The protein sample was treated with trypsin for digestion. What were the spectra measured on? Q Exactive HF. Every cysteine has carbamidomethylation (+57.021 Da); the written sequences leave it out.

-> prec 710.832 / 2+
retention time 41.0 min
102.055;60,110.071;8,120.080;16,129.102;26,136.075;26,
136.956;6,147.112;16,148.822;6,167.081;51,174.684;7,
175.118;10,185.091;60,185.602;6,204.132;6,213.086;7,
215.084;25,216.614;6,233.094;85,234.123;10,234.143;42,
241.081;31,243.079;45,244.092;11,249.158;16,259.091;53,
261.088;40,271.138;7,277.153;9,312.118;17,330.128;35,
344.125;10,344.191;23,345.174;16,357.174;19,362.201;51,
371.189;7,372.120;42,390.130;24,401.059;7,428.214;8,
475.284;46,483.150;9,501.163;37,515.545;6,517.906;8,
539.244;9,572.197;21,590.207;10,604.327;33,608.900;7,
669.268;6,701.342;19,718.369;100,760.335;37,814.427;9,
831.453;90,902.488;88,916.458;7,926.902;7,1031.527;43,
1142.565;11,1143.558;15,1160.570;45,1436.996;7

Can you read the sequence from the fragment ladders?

The precursor ion at m/z 710.832 carries charge 2+, so its neutral mass is 1419.649 Da.

y fragments, read from the C-terminus, starting with one water and one proton (19.018):
y1 147.112: +128.094 = K
y2 234.143: +87.031 = S
y3 362.201: +128.058 = Q
y4 475.284: +113.083 = L/I
y5 604.327: +129.043 = E
y6 718.369: +114.042 = N
y7 831.453: +113.084 = L/I
y8 902.488: +71.035 = A
y9 1031.527: +129.039 = E
y10 1160.570: +129.043 = E
Final y -> MH+: 260.09 = tentatively E + M, order unknown

The b ions, taken from the N-terminus, build up from a proton (1.007):
b2 261.088: +260.081 = tentatively E + M, order unknown
b3 390.130: +129.042 = E
b5 590.207: +200.077 = tentatively A + E, order unknown

Putting the steps together: <gap 260.081>EEALNELQSK. This is not a full sequence. L is written for L/I.

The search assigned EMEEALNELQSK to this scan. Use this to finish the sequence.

EM weighs 260.083, for the gap of 260.081.
Its calculated mass is 1419.655 Da, and the precursor gives 1419.649.

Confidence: 99%
Peak assignments:
ion	m/z
y1 +K	147.11
y2 +S	234.14
y3 +Q	362.20
y4 +L	475.28
y5 +E	604.33
y6 +N	718.37
y7 +L	831.45
y8 +A	902.49
y9 +E	1031.53
y10 +E	1160.57
b2 +EM	261.09
b3 +E	390.13
b5 +EA	590.21
y1-18	129.10
y3-18	344.19
y3-17	345.17
y6-17	701.34
y7-17	814.43
y10-18	1142.57
b2-18	243.08
b3-18	372.12
b4-18	501.16
b5-18	572.20
a1	102.06
a2	233.09
int. EE-18	241.08
int. NE	244.09
int. EE	259.09
int. EEA-18	312.12
int. EEA	330.13
int. LNE	357.17
int. ELQ	371.19
int. EALN	428.21
y10-18+i	1143.56